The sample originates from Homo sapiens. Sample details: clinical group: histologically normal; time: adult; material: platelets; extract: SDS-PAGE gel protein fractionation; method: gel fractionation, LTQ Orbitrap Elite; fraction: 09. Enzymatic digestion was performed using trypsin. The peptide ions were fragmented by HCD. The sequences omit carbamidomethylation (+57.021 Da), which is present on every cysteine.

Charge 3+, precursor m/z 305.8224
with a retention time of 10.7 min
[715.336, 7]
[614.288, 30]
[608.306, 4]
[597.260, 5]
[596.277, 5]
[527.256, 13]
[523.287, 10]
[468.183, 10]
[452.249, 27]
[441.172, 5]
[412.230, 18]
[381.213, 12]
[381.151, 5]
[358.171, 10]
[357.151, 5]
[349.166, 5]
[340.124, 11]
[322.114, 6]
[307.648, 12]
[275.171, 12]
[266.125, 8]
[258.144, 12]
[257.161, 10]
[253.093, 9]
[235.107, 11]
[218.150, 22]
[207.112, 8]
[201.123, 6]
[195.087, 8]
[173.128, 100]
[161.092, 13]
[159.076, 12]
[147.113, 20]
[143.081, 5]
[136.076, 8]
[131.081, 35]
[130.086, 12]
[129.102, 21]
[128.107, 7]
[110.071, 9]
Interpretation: SLTSN[Deamidated]HQK [near certain, 99%]
Modifications: deamidation on N5 | Molecular formula: C37H62N12O15 | Bonds covered: 6 of 7 | Source protein: Caveolae-associated protein 2 (CAVIN2, O95810) | Measured neutral mass: 914.445 Da | Residues the ladder does not order: S1-L2
Fragment assignments: y1 at 147.11 | y2 at 275.17 | y3 at 412.23 | y4 at 527.26 | y5 at 614.29 | y5++ at 307.65 | y6 at 715.34 | y6++ at 358.17 | b2 at 201.12 | y1-H2O at 129.10 | y1-NH3 at 130.09 | y2-H2O at 257.16 | y2-NH3 at 258.14 | y5-H2O at 596.28 | y5-NH3 at 597.26 | y6-H2O++ at 349.17 | a2 at 173.13 | int(N[Deamidated]H) at 253.09 | int(HQ) at 266.13 | int(SN[Deamidated]H-H2O) at 322.11 | int(SN[Deamidated]H) at 340.12 | int(N[Deamidated]HQ) at 381.15 | int(TSN[Deamidated]H) at 441.17 | int(SN[Deamidated]HQ) at 468.18 | immonium H at 110.07